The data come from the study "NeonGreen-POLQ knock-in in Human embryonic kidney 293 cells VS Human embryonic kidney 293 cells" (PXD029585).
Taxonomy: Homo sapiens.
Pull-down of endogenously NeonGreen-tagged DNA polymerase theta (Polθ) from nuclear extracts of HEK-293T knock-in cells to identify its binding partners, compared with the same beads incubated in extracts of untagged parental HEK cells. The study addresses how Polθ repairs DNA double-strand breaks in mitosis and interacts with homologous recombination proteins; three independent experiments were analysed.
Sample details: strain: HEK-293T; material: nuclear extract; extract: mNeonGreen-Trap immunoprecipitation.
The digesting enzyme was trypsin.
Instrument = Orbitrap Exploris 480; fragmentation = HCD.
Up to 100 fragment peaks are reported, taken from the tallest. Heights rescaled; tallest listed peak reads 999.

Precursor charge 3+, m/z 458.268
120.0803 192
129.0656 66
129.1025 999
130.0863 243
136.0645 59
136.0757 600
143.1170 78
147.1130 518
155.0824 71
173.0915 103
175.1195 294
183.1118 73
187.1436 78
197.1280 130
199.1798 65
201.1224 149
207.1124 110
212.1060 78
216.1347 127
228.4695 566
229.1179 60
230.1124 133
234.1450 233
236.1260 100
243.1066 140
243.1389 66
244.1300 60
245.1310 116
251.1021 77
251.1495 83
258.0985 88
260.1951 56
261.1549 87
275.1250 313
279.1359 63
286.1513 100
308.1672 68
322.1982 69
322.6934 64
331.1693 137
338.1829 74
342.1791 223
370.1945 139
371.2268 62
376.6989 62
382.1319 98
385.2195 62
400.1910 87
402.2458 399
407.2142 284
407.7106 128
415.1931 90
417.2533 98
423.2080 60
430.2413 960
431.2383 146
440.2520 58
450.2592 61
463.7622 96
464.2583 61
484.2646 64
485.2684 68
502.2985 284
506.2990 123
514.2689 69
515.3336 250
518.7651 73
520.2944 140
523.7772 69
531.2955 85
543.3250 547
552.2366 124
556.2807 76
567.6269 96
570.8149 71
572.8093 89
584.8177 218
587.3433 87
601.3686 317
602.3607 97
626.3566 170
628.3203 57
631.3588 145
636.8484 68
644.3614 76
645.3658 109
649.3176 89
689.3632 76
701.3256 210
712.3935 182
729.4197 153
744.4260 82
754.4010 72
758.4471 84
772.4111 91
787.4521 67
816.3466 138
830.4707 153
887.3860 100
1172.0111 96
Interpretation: RSSVLTQVNQLK (prob. 0.99)
Mods: none | Intensity explained: 41% | Cleavages seen: 8 of 11 | Source protein: Nesprin-2 (SYNE2, Q8WXH0) | Residues whose order the peaks leave open: R1-S3, N9-Q10
Assigned peaks: y(1)+ (147.1130), y(2)+ (260.1951), y(4)+ (502.2985), y(5)+ (601.3686), y(6)+ (729.4197), y(7)+ (830.4707), b(3)+ (331.1693), b(4)+ (430.2413), b(5)+ (543.3250), b(6)+ (644.3614), b(6)++ (322.6934), y(1)-H2O+ (129.1025), y(1)-NH3+ (130.0863), y(3)-NH3+ (371.2268), y(4)-NH3+ (485.2684), y(4)-NH3++ (243.1389), y(6)-NH3+ (712.3935), y(8)-NH3++ (463.7622), b(4)-NH3++ (207.1124), b(6)-H2O+ (626.3566), b(9)-H2O++ (484.2646), a(4)+ (402.2458), a(5)+ (515.3336), internal-QVN (342.1791)